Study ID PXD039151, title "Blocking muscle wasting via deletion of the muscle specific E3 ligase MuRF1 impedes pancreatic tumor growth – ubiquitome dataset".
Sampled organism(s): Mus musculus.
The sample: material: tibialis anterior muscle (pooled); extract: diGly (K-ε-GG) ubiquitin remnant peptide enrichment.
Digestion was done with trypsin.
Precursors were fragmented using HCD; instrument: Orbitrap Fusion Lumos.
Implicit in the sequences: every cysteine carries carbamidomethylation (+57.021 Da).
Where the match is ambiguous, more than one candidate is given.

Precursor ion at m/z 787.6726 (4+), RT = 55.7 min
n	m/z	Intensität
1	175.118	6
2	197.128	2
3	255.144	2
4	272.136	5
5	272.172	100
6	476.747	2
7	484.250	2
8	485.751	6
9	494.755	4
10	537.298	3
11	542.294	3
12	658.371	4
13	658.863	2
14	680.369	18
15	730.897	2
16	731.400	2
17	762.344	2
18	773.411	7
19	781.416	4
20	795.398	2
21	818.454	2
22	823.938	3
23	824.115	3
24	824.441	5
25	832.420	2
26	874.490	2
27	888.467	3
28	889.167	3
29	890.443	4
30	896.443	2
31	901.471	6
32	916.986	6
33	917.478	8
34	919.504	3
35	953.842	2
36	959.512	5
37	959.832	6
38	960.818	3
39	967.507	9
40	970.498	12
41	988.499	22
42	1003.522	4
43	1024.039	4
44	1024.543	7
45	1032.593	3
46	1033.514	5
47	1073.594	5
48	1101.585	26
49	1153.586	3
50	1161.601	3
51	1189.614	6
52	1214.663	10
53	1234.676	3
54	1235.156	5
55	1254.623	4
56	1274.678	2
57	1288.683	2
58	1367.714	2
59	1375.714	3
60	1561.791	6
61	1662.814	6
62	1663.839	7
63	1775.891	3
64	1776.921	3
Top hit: STTLRVDQSILTGESVSVIKHTDPVPDPR (99%)
Calculated monoisotopic mass: 3146.6572 Da
Precursor error: +1.3 ppm
Share of listed intensity explained: 72%
Cleavages seen: 18 of 28
Observed mass: 3146.661 Da
Stretches of unproven order: S1-D7, S15-V16, S17-V18, P24-V25, P26-D27
Fragment ions:
y1: 175.118
internal PV: 197.128
y2-NH3: 255.144
y2: 272.172
y4: 484.250
b9-H2O^2: 485.751
b9^2: 494.755
b5-NH3: 542.294
b12^2: 658.371
y6: 680.369
y13^2: 730.897
y13^2+i: 731.400
b7: 773.411
y7: 795.398
y15^2: 823.938
y15^2+i: 824.441
y16^2: 888.467
y8: 896.443
b8: 901.471
y17^2: 916.986
b27^3: 959.512
y18^2: 967.507
b9-H2O: 970.498
b9: 988.499
y19^2: 1024.039
y19^2+i: 1024.543
y9: 1033.514
a10: 1073.594
b10: 1101.585
y10: 1161.601
b11: 1214.663
y11: 1274.678